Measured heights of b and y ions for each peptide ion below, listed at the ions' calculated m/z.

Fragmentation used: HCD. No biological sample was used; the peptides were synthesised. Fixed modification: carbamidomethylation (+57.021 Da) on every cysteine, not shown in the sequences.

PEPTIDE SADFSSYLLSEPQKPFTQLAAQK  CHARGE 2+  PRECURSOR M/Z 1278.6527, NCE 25
(275.171 12) y2
(346.208 19) y3
(417.246 14) y4
(530.330 6) y5
(758.299 11) b7
(759.436 7) y7
(871.383 19) b8
(981.538 9) y17²⁺
(984.467 35) b9
(1003.557 40) y9
(1025.054 6) y18²⁺
(1068.570 7) y19²⁺
(1071.499 13) b10
(1106.052 6) b20²⁺
(1131.652 7) y10
(1141.571 13) b21²⁺
(1142.105 38) y20²⁺
(1200.542 19) b11
(1205.600 16) b22²⁺
(1356.763 100) y12
(1425.653 6) b13
(1485.806 21) y13
(1553.748 7) b14
(1572.838 40) y14
(1685.922 13) y15
(1799.006 5) y16

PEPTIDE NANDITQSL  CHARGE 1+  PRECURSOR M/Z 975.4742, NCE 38
(132.102 8) y1
(186.087 100) b2
(219.134 6) y2
(300.130 22) b3
(347.193 2) y3
(415.157 89) b4
(448.240 1) y4
(528.241 6) b5
(629.289 2) b6

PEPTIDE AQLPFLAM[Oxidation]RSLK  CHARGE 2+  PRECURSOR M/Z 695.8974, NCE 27
(147.113 6) y1
(200.103 88) b2
(313.187 25) b3
(539.807 100) y9²⁺
(557.308 3) b5
(596.350 41) y10²⁺
(650.365 6) y5
(660.379 3) y11²⁺
(721.403 12) y6
(834.487 6) y7
(981.555 6) y8
(1078.608 69) y9
(1191.692 9) y10
(1244.682 6) b11

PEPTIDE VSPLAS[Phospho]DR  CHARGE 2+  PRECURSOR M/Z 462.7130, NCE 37
(175.119 100) y1
(187.108 34) b2
(290.146 23) y2
(369.663 24) y6²⁺
(413.179 17) y7²⁺
(457.144 5) y3
(528.181 7) y4
(738.318 5) y6

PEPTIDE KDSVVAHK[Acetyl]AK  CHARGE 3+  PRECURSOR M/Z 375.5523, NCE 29
(147.113 17) y1
(218.150 14) y2
(244.129 15) b2
(263.161 47) y4²⁺
(298.679 27) y5²⁺
(331.161 2) b3
(348.214 28) y6²⁺
(369.201 1) b7²⁺
(388.255 77) y3
(397.748 12) y7²⁺
(430.230 21) b4
(441.264 15) y8²⁺
(454.253 4) b8²⁺
(489.772 6) b9²⁺
(498.777 37) y9²⁺
(525.314 69) y4
(529.298 9) b5
(596.352 100) y5
(600.335 6) b6
(695.420 71) y6
(737.394 7) b7
(794.488 10) y7

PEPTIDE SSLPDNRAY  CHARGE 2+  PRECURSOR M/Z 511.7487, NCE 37
(175.071 10) b2
(182.081 4) y1
(368.175 29) y6²⁺
(409.219 3) y3
(523.262 69) y4
(638.289 33) y5
(735.342 100) y6
(848.426 4) y7

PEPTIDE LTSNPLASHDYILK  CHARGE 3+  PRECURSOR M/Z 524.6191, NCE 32
(147.113 23) y1
(187.144 49) y3²⁺
(215.139 29) b2
(260.197 19) y2
(373.281 3) y3
(394.719 3) y6²⁺
(416.214 3) b4
(438.235 4) y7²⁺
(473.753 8) y8²⁺
(513.267 2) b5
(530.295 9) y9²⁺
(536.344 9) y4
(578.822 100) y10²⁺
(635.843 15) y11²⁺
(651.371 8) y5
(679.359 23) y12²⁺
(729.883 18) y13²⁺
(788.430 10) y6
(875.462 24) y7
(946.499 35) y8
(1059.583 8) y9
(1156.636 22) y10
(1199.569 2) b11
(1312.653 1) b12